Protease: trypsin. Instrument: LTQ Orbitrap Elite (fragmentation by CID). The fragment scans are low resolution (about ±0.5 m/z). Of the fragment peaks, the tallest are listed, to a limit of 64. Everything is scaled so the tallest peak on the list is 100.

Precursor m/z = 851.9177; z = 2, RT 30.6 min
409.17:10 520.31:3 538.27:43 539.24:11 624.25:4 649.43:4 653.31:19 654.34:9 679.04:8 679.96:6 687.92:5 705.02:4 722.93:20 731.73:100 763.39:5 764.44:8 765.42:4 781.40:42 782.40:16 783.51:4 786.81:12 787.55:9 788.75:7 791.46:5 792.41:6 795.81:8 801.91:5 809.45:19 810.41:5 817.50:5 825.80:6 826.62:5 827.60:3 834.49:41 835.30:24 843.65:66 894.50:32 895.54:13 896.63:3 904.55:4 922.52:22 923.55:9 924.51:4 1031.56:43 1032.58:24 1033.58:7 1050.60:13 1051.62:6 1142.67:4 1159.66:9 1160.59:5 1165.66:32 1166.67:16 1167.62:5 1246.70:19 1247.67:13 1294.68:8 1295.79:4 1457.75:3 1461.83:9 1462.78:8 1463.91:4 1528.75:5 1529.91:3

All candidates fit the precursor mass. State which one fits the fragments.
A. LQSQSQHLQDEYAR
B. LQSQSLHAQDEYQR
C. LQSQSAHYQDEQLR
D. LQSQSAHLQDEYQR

Answer A: LQSQSQHLQDEYAR. Matches (b and y ions) = 21 for A, 9 for B, 10 for C and 9 for D.

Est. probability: 0.99
Marked peaks: [(409.17, "y3"), (538.27, "y4"), (653.31, "y5"), (781.40, "y6"), (894.50, "y7"), (1031.56, "y8"), (1159.66, "y9"), (1246.70, "y10"), (687.92, "y11++"), (1461.83, "y12"), (731.73, "y12++"), (809.45, "b7"), (922.52, "b8"), (1050.60, "b9"), (1165.66, "b10"), (1294.68, "b11"), (1457.75, "b12"), (1528.75, "b13"), (520.31, "y4-H2O"), (763.39, "y6-H2O"), (764.44, "y6-NH3"), (1142.67, "y9-NH3"), (679.04, "y11-H2O++"), (791.46, "b7-H2O"), (792.41, "b7-NH3"), (904.55, "b8-H2O"), (539.24, "y4 iso1"), (765.42, "y6-NH3 iso1"), (782.40, "y6 iso1"), (810.41, "b7 iso1"), (895.54, "y7 iso1"), (923.55, "b8 iso1"), (1051.62, "b9 iso1"), (1160.59, "y9 iso1"), (1166.67, "b10 iso1"), (1247.67, "y10 iso1"), (1295.79, "b11 iso1"), (1462.78, "y12 iso1"), (1529.91, "b13 iso1")]